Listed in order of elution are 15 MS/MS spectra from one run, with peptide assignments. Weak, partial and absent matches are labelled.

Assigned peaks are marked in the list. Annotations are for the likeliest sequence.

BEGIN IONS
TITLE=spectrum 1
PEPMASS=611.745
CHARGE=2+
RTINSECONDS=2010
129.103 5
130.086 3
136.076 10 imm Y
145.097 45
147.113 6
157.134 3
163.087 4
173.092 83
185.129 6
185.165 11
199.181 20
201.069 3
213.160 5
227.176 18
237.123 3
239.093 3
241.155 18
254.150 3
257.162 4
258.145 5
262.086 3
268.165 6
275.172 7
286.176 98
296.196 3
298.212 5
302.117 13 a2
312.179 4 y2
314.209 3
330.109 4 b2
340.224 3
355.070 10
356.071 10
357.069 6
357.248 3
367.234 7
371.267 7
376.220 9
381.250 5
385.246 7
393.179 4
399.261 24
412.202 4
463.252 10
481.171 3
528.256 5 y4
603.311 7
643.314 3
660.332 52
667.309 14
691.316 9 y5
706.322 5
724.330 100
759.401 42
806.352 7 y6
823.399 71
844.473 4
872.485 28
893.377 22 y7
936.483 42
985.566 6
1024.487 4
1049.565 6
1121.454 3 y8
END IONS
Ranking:
* TC[+125.0477]SDYSEMR[+6.0201]: likely
Measured neutral mass: 1221.475 Da

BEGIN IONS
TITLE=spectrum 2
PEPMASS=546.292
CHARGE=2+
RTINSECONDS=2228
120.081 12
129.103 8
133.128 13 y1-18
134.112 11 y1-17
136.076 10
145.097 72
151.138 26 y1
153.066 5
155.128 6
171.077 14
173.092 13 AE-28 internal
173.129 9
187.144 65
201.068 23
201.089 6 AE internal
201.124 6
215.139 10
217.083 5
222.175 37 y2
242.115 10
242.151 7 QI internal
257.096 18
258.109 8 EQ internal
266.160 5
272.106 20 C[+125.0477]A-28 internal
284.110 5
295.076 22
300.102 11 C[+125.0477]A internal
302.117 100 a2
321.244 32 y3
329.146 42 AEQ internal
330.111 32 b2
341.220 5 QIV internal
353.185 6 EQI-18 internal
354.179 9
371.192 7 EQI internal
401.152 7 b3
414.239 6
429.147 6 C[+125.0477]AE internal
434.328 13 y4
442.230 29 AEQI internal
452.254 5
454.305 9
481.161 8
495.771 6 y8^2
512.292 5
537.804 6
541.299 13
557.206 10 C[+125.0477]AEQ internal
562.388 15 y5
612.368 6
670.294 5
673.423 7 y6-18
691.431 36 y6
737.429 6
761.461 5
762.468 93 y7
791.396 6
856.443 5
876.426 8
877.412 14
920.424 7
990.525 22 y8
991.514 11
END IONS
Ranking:
* TC[+125.0477]AEQIVAK[+4.0251]: probable
Measured neutral mass: 1090.569 Da

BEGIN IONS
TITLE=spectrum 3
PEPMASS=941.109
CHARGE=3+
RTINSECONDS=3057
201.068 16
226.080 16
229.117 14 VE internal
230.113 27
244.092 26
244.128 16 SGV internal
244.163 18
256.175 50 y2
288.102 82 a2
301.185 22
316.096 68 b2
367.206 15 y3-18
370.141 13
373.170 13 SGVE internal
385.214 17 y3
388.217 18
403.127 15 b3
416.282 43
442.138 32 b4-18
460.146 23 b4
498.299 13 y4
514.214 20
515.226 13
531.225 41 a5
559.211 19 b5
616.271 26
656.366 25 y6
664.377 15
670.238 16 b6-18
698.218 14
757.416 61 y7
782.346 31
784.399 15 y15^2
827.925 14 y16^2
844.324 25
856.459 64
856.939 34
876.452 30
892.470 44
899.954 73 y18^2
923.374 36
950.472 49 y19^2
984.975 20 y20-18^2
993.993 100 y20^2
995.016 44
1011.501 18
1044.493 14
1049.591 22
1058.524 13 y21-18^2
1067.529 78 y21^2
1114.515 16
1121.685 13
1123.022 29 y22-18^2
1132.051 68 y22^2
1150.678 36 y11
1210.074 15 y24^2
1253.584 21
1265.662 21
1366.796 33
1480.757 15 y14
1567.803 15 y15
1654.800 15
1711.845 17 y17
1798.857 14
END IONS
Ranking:
* SC[+125.0477]SGVEFSTSGSSNTDTGK[+8.0142]VTGTLETK[+8.0142]: probable
Measured neutral mass: 2820.305 Da

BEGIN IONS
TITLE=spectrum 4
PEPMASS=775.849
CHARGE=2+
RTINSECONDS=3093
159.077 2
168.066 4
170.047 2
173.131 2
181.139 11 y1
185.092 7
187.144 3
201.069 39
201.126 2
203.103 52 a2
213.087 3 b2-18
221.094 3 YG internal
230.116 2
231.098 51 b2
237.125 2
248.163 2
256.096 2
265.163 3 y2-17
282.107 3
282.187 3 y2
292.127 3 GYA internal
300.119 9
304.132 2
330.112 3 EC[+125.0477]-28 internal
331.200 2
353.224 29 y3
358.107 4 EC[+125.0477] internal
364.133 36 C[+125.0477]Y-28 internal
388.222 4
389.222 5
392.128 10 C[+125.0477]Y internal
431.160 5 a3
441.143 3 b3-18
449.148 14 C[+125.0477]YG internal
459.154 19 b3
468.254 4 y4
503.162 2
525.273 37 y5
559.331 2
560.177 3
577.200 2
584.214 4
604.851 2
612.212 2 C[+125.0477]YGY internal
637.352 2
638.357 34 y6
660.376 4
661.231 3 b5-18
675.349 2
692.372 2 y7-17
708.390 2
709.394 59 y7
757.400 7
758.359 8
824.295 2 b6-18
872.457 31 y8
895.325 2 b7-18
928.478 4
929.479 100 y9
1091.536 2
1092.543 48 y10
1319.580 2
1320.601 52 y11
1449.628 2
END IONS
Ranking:
* TEC[+125.0477]YGYALGDATR[+6.0201]: probable
Measured neutral mass: 1549.683 Da

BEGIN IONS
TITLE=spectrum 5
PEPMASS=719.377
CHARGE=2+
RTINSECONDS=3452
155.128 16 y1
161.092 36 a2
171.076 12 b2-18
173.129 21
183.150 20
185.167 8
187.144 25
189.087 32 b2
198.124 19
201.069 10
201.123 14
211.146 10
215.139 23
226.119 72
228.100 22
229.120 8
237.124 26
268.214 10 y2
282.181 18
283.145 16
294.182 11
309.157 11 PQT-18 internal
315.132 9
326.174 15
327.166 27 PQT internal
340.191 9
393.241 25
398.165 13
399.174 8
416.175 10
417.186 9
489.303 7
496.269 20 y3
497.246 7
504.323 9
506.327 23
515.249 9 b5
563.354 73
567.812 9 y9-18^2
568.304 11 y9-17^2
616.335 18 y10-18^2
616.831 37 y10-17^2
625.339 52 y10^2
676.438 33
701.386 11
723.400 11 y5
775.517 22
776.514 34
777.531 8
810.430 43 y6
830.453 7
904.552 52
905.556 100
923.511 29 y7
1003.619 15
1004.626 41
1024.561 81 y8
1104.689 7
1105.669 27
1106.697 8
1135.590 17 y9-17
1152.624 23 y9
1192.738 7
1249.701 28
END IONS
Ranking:
* TSPQTLSNLC[+125.0477]LK[+8.0142]: probable
Measured neutral mass: 1436.739 Da

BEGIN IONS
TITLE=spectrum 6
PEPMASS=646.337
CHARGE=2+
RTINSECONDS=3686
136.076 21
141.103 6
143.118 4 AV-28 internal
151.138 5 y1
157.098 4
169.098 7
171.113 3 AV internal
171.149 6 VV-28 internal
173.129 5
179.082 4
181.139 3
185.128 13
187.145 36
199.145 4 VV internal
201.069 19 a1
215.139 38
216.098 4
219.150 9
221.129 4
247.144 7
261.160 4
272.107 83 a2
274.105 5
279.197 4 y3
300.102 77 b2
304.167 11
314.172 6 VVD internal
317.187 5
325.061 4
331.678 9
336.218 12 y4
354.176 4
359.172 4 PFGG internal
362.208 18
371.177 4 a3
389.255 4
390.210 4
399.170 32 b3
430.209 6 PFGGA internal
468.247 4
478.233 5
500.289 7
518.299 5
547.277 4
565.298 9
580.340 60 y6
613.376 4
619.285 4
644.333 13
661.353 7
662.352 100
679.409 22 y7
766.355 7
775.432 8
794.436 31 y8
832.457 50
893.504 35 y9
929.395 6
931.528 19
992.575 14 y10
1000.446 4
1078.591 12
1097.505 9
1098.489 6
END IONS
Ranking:
* C[+125.0477]AVVDVPFGGAK[+4.0251]: probable
Measured neutral mass: 1290.659 Da

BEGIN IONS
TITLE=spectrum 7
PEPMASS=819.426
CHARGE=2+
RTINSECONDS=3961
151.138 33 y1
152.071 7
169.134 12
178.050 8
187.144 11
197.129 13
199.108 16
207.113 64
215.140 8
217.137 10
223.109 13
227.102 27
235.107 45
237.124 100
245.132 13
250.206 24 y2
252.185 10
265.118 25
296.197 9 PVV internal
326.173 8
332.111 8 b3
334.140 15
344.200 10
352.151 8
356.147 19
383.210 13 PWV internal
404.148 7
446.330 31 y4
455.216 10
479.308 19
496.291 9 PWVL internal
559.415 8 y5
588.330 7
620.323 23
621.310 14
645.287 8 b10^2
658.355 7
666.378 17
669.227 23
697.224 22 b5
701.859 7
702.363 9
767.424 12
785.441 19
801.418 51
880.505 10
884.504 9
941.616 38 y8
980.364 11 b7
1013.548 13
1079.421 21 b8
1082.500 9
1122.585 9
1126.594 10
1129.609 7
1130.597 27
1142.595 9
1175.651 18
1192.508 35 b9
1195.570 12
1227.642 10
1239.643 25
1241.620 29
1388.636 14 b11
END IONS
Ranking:
* TDDC[+125.0477]HPWVLPVVK[+4.0251]: likely
Measured neutral mass: 1636.837 Da

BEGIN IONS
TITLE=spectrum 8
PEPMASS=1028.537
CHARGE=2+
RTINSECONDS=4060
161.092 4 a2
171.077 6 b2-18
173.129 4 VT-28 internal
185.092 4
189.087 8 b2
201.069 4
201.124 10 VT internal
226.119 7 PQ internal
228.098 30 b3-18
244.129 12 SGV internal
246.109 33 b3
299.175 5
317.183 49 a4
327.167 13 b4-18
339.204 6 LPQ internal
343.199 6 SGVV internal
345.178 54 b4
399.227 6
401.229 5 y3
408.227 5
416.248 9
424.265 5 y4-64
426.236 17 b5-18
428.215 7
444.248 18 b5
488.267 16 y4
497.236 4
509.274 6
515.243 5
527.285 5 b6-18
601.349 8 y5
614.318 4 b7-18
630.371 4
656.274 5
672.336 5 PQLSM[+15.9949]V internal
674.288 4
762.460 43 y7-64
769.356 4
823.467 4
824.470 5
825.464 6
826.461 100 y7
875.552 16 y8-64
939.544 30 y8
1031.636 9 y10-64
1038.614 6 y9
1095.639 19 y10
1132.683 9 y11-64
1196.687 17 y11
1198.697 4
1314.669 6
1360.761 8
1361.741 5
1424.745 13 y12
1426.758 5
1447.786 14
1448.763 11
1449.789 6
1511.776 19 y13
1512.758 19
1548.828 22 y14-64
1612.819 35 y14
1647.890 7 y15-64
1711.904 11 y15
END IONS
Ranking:
* TSGVVTSC[+125.0477]TGVLPQLSM[+15.9949]VK[+8.0142]: probable
Measured neutral mass: 2055.059 Da

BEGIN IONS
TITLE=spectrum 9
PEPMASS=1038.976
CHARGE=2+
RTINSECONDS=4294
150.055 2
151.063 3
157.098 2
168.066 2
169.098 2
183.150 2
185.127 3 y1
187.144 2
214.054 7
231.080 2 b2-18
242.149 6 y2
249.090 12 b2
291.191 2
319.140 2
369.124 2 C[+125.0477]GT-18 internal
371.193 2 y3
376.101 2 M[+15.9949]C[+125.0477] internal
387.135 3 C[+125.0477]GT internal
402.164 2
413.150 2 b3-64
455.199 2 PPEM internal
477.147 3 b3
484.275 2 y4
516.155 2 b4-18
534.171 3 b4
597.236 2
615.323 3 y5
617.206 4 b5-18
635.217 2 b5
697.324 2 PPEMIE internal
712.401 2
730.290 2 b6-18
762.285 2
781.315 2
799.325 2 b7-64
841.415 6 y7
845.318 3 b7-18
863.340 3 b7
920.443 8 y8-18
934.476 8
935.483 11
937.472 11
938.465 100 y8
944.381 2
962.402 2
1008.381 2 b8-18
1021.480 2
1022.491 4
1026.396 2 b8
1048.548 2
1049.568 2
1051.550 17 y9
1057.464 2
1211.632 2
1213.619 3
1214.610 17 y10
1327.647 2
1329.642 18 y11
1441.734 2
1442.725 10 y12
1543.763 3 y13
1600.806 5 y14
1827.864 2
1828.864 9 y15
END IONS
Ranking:
* TM[+15.9949]C[+125.0477]GTLDYLPPEMIEGR[+10.0083]: probable
Measured neutral mass: 2075.937 Da

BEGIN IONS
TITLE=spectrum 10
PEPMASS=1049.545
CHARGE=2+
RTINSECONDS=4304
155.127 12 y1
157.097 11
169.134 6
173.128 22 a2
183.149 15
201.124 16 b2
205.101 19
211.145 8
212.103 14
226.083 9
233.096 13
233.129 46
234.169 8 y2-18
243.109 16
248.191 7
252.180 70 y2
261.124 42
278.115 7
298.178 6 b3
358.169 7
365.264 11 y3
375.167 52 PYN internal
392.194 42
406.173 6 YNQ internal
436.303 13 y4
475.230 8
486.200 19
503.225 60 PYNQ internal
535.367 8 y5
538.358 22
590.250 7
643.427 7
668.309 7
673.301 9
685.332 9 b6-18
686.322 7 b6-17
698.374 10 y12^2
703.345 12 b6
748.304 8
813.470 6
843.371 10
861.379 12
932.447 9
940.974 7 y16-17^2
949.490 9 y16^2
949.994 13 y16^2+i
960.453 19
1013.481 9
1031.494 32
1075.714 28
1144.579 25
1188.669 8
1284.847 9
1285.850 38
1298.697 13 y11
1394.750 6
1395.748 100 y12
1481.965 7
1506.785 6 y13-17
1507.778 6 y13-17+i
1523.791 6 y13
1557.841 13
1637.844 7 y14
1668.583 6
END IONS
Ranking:
* SLPYNQPGTC[+125.0477]YTLVALPK[+8.0142]: probable
Measured neutral mass: 2097.075 Da

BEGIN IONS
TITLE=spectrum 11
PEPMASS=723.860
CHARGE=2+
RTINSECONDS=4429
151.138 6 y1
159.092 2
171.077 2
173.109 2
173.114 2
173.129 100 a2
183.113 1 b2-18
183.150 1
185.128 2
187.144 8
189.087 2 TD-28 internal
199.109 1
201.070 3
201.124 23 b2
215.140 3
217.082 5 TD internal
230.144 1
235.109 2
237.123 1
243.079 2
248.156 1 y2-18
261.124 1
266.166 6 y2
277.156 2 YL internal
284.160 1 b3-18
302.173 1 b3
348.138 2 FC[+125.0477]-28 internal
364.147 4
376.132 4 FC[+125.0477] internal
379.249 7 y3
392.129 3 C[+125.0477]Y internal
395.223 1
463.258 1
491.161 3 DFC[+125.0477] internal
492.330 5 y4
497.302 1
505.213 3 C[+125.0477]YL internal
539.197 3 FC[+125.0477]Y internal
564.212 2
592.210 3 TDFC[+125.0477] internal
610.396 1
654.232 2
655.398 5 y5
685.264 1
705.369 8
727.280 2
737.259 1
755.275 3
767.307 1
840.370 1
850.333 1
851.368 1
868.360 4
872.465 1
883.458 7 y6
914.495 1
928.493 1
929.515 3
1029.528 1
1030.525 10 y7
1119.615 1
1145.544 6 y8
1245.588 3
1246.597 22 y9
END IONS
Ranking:
* TVTDFC[+125.0477]YLLDK[+4.0251]: probable
Measured neutral mass: 1445.705 Da

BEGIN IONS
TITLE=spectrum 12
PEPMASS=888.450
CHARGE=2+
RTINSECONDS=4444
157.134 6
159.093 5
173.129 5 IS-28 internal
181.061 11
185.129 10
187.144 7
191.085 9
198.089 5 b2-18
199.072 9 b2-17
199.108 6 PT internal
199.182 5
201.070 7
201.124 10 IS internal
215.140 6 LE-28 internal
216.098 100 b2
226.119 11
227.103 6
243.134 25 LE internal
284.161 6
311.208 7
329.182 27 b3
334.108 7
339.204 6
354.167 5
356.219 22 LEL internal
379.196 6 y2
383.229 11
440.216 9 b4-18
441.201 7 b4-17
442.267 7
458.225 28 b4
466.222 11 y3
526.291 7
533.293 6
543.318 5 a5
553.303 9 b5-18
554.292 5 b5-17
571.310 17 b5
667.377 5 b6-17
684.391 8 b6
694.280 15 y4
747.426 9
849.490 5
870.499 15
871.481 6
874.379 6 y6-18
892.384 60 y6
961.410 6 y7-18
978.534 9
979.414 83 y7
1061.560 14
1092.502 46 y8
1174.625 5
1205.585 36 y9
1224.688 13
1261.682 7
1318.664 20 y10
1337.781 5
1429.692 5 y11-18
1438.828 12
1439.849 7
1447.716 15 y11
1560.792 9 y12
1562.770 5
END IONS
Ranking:
* SQLELLISPTC[+125.0477]SC[+125.0477]K[+4.0251]: probable
Measured neutral mass: 1774.885 Da

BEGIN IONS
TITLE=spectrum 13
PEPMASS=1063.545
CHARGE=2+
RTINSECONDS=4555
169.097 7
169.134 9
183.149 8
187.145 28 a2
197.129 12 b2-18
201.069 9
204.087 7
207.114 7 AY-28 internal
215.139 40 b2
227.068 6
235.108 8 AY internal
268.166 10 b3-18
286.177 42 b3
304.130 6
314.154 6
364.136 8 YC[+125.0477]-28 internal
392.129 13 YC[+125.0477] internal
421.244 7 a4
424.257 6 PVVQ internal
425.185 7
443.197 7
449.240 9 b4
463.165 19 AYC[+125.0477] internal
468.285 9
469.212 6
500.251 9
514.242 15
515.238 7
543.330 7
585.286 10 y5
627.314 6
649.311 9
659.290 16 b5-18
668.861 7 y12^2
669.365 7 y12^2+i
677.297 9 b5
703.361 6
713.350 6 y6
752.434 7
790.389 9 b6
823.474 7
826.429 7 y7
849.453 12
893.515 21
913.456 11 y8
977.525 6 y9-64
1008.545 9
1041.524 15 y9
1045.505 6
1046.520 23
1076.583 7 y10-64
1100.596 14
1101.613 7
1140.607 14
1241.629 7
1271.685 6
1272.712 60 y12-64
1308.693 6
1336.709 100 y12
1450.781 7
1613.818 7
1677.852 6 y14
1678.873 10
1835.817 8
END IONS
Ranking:
* TLAYC[+125.0477]IPVVQSLQAM[+15.9949]ESK[+4.0251]: probable
Measured neutral mass: 2125.075 Da

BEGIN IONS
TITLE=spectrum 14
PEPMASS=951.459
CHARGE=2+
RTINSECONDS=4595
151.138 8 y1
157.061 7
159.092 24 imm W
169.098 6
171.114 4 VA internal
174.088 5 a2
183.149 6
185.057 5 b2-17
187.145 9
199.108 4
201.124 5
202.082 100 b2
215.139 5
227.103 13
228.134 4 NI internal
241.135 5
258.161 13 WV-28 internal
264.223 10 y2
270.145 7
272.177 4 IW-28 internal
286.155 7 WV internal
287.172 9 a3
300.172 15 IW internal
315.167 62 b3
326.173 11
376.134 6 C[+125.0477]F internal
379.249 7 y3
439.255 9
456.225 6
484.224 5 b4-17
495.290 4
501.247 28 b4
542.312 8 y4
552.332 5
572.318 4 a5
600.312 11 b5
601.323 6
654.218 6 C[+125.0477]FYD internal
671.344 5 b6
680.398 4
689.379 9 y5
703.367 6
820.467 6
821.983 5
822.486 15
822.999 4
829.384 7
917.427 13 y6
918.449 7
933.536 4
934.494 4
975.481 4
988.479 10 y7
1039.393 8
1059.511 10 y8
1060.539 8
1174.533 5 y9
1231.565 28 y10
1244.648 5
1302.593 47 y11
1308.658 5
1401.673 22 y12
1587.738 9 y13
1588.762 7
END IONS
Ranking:
* SNIWVAGDAAC[+125.0477]FYDIK[+4.0251]: probable
Measured neutral mass: 1900.903 Da

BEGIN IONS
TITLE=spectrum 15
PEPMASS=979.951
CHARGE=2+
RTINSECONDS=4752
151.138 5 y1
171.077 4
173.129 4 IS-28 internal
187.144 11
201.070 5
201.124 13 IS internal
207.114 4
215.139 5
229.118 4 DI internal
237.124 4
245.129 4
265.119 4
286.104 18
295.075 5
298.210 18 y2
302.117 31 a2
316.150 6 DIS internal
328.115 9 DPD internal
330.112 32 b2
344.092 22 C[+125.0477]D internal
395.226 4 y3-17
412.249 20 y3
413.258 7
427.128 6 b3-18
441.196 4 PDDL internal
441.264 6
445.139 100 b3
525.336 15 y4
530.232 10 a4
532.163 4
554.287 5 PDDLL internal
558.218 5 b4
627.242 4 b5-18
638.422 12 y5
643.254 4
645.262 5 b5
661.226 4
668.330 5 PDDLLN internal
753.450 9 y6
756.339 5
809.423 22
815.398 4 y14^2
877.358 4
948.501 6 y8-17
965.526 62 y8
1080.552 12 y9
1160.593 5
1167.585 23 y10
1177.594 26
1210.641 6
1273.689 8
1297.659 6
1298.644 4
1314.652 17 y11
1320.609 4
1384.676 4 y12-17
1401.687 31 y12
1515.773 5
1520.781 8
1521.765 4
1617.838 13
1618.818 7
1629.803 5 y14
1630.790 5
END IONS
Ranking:
* TC[+125.0477]DISFSDPDDLLNFK[+4.0251]: probable
Measured neutral mass: 1957.887 Da

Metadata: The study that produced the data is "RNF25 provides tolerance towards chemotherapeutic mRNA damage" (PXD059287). Sample: Homo sapiens. Sample details: strain: HAP1; material: cells; dose: 5 µM; time: 4 hours; extract: diGly (ubiquitin remnant) peptide enrichment. Protease for the digest: trypsin. Tandem mass spectra were obtained on Q Exactive Plus by means of HCD fragmentation.